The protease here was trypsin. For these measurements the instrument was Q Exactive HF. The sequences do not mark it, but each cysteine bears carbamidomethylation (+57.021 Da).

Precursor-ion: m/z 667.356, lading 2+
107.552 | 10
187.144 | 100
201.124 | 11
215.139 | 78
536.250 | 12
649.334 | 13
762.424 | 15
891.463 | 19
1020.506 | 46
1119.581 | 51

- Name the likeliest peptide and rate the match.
  TLVEELLEMTR 99%

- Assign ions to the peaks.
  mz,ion
536.250,y4
649.334,y5
762.424,y6
891.463,y7
1020.506,y8
1119.581,y9
215.139,b2
187.144,a2

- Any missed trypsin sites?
  No.

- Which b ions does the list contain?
  b2.